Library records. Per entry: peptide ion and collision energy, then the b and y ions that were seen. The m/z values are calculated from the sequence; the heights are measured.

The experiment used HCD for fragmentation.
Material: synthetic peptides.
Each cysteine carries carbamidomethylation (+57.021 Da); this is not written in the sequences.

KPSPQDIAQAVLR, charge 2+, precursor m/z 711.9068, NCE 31
175.119	637	y1
226.155	706	b2
288.203	442	y2
313.187	999	b3
327.166	27	b6^2+
387.271	67	y3
410.240	6	b4
419.227	45	b8^2+
507.291	11	y9^2+
538.298	68	b5
555.817	810	y10^2+
568.309	170	b11^2+
586.367	96	y5
599.333	265	y11^2+
647.859	266	y12^2+
653.325	153	b6
657.404	295	y6
766.409	74	b7
770.488	435	y7
837.446	25	b8
885.515	343	y8
1013.574	102	y9
1036.542	11	b10
1110.627	635	y10
1135.611	52	b11
1197.659	432	y11
1248.695	72	b12
1294.711	168	y12

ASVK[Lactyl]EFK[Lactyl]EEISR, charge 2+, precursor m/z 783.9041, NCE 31
159.076	140	b2
175.119	207	y1
258.145	56	b3
262.151	308	y2
375.235	158	y3
458.261	135	b4
467.748	3	b7^2+
490.756	26	y7^2+
504.278	219	y4
587.304	82	b5
596.790	2	b9^2+
633.320	360	y5
653.332	14	b10^2+
655.335	182	y9^2+
704.870	59	y10^2+
734.372	24	b6
833.436	385	y6
934.488	20	b7
980.505	641	y7
1109.547	999	y8
1192.573	24	b9
1309.663	399	y9
1408.732	30	y10

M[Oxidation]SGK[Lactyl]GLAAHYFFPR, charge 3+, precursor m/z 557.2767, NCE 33
175.119	369	y1
235.075	182	b2
272.172	234	y2
292.096	26	b3
365.190	17	y5^2+
419.240	185	y3
433.719	482	y6^2+
469.238	141	y7^2+
492.212	26	b4
504.756	205	y8^2+
561.298	131	y9^2+
566.309	576	y4
589.809	778	y10^2+
689.867	156	y11^2+
718.378	193	y12^2+
729.372	999	y5
761.894	129	y13^2+
866.431	460	y6
937.468	390	y7
1008.505	423	y8
1121.589	72	y9
1178.611	324	y10

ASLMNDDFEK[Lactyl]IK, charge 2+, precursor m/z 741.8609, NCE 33
147.113	213	y1
159.076	87	b2
260.197	126	y2
272.160	238	b3
460.313	245	y3
589.356	169	y4
606.284	38	y9^2+
736.424	281	y5
851.451	325	y6
966.478	361	y7
1080.521	999	y8
1211.561	610	y9
1223.525	23	b10
1324.645	42	y10

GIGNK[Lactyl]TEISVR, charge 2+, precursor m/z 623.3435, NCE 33
171.113	172	b2
175.119	320	y1
228.134	110	b3
274.187	52	y2
302.177	42	y5^2+
342.177	49	b4
361.219	356	y3
452.759	67	y7^2+
474.303	274	y4
538.291	47	y9^2+
542.293	44	b5
594.833	23	y10^2+
603.346	428	y5
704.394	999	y6
904.510	377	y7
1018.553	147	y8
1075.574	689	y9

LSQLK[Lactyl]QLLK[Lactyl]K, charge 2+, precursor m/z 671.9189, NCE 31
147.113	785	y1
201.123	722	b2
329.182	659	b3
347.229	992	y2
351.231	11	y5^2+
385.724	6	b6^2+
442.266	399	b4
451.289	82	y6^2+
460.313	463	y3
507.832	114	y7^2+
571.861	62	y8^2+
573.397	488	y4
615.377	100	y9^2+
642.382	71	b5
701.456	519	y5
770.441	98	b6
883.525	65	b7
901.572	999	y6
996.609	75	b8
1014.656	686	y7
1142.714	150	y8
1196.725	23	b9
1229.746	189	y9

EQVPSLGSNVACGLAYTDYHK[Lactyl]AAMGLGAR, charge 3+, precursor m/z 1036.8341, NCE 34
175.119	171	y1
246.156	28	y2
258.108	999	b2
303.178	142	y3
338.184	62	y7^2+
357.177	216	b3
454.230	38	b4
473.283	240	y5
542.290	140	y10^2+
604.324	145	y6
675.361	228	y7
731.859	45	y13^2+
746.398	432	y8
848.909	113	y15^2+
933.962	121	y17^2+
946.514	392	y9
1083.573	344	y10
1246.636	304	y11
1361.663	165	y12
1462.711	270	y13
1625.774	192	y14
1696.811	213	y15
1866.917	136	y17

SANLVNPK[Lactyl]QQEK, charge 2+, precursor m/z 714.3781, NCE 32
147.113	154	y1
159.076	313	b2
273.119	991	b3
276.155	56	y2
386.203	752	b4
404.214	121	y3
415.224	34	y6^2+
472.246	36	y7^2+
485.272	212	b5
532.273	272	y4
599.315	74	b6
641.325	25	b11^2+
732.389	106	y5
829.441	956	y6
943.484	999	y7
1024.542	22	b9
1042.553	631	y8
1155.637	98	y9
1269.680	34	y10

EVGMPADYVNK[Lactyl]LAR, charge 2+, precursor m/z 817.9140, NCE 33
175.119	155	y1
229.118	42	b2
246.156	24	y2
286.140	325	b3
359.240	14	y3
609.828	131	y10^2+
673.399	105	y5
772.468	84	y6
935.531	206	y7
1050.558	177	y8
1121.595	122	y9
1218.648	999	y10
1406.710	95	y12

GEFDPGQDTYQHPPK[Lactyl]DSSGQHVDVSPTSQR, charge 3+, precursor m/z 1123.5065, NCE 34
175.119	265	y1
187.071	295	b2
390.210	100	y3
588.310	275	y5
675.342	423	y6
774.410	621	y7
889.437	854	y8
948.956	327	y17^2+
988.506	563	y9
997.482	999	y18^2+
1110.438	138	b10
1125.565	190	y10
1375.555	149	b12
1484.709	127	y14